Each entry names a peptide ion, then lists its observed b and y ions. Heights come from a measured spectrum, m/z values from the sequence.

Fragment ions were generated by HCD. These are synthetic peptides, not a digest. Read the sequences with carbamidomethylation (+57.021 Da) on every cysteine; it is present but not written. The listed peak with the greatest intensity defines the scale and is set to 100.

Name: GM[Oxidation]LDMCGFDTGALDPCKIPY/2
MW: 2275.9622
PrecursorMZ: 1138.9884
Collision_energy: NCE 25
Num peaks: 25
205.0641 1 b2+
279.1339 100 y2+
392.2180 10 y3+
520.3130 3 y4+
564.2156 3 b5+
680.3436 1 y5+
724.2463 5 b6+
777.3964 30 y6+
781.2678 1 b7+
892.4233 8 y7+
928.3362 6 b8+
943.3830 5 b17++
999.9250 80 b18++
1005.5074 4 y8+
1043.3632 5 b9+
1048.4514 7 b19++
1133.5659 3 y10+
1144.4108 4 b10+
1234.6136 4 y11+
1272.4694 3 b12+
1349.6406 4 y12+
1385.5535 8 b13+
1500.5803 23 b14+
1553.7305 2 y14+
1998.8428 5 b18+

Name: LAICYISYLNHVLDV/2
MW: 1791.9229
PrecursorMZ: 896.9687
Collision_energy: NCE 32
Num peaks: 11
185.1284 100 b2+
298.2125 34 b3+
582.3246 38 y5+
621.3065 13 b5+
696.3675 36 y6+
809.4516 17 y7+
972.5149 33 y8+
1059.5470 49 y9+
1172.6310 35 y10+
1335.6943 22 y11+
1495.7250 19 y12+

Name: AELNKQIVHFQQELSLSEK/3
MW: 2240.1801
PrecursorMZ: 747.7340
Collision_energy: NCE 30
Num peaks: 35
147.1128 49 y1+
201.0870 100 b2+
276.1554 19 y2+
314.1711 22 b3+
363.1874 44 y3+
428.2140 7 b4+
476.2715 16 y4+
517.2931 44 b9++
556.3090 6 b5+
563.3035 38 y5+
590.8273 7 b10++
654.8566 15 b11++
673.3409 71 y11++
676.3876 27 y6+
684.3675 27 b6+
718.8859 9 b12++
722.8752 8 y12++
779.4172 14 y13++
783.4072 32 b13++
797.4516 26 b7+
805.4302 24 y7+
839.9492 22 b14++
843.4465 37 y14++
883.4652 7 b15++
896.5200 38 b8+
907.4940 48 y15++
933.4888 29 y8+
964.5154 68 y16++
983.5233 7 b17++
1021.0575 31 y17++
1033.5789 16 b9+
1061.5474 29 y9+
1208.6157 48 y10+
1345.6747 24 y11+
1444.7430 6 y12+

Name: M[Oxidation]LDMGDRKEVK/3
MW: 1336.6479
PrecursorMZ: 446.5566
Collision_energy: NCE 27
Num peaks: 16
147.1128 13 y1+
246.1812 26 y2+
261.1267 7 b2+
330.2136 9 y5++
375.2238 1 y3+
376.1537 4 b3+
387.7271 1 y6++
416.2378 12 y7++
481.7580 38 y8++
503.3188 1 y4+
539.2715 100 y9++
546.7443 5 b9++
595.8135 38 y10++
659.4199 2 y5+
831.4683 2 y7+
962.5088 1 y8+